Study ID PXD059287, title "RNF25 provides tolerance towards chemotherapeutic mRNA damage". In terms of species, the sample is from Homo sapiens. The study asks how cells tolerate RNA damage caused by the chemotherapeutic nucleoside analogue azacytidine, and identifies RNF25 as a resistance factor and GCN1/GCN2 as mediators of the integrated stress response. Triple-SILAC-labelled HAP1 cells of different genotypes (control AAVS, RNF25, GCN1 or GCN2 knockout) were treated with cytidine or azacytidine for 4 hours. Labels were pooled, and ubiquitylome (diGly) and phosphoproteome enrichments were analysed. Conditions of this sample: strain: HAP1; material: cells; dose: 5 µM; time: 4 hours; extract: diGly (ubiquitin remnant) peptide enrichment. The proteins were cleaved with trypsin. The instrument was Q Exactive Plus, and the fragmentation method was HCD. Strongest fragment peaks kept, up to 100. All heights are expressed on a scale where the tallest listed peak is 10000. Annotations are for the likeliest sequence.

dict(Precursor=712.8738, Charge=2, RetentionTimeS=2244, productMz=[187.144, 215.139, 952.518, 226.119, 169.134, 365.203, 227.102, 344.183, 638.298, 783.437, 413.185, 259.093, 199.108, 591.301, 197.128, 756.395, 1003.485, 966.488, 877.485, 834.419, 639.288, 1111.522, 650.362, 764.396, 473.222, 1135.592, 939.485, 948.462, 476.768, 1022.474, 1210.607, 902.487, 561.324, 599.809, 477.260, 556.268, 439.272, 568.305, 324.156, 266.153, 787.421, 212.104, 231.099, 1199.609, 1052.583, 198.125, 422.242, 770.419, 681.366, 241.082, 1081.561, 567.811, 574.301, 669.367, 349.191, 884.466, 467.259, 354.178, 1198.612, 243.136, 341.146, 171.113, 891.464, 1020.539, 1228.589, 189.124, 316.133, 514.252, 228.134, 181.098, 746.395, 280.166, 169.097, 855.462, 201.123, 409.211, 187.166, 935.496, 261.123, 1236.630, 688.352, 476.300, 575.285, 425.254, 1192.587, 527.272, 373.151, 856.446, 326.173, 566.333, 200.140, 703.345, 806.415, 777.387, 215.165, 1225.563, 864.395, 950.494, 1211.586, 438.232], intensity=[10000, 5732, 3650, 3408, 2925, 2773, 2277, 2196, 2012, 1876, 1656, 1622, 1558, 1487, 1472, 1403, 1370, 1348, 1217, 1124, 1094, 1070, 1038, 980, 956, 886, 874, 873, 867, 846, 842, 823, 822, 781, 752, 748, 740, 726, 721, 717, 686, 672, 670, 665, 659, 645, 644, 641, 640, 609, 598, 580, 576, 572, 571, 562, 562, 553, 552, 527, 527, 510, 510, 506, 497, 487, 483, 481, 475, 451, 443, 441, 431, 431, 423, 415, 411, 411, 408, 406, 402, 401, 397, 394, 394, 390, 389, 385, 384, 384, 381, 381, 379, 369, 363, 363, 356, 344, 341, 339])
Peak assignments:
- 189.124: y2
- 439.272: y4
- 669.367: y6
- 756.395: y7
- 855.462: y8
- 952.518: y9
- 476.768: y9^2+
- 1081.561: y10
- 1210.607: y11
- 215.139: b2
- 344.183: b3
- 473.222: b4
- 1236.630: b11
- 171.113: y2-H2O
- 422.242: y4-NH3
- 935.496: y9-NH3
- 1192.587: y11-H2O
- 197.128: b2-H2O
- 326.173: b3-H2O
- 187.144: a2
- 514.252: internal PVSTE
- 650.362: internal PVSTEK[+8.0142]
ID: TLEEPVSTEK[+8.0142]NIG - firm, 99%
Formula: C54[13C]6H101N13[15N]2O24
Calculated mass: 1423.7286 Da
Precursor mass error: +3.1 ppm
Share of listed intensity explained: 35%
Bonds covered: 8 of 12
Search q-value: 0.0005
Protein: Protein SCAF11 (SCAF11, Q99590)
Protein positions: 1451-1463
Protein's organism: Homo sapiens
Observed mass: 1423.733 Da
Order taken from the database: T1-L2, T8-E9, K10-N11, I12-G13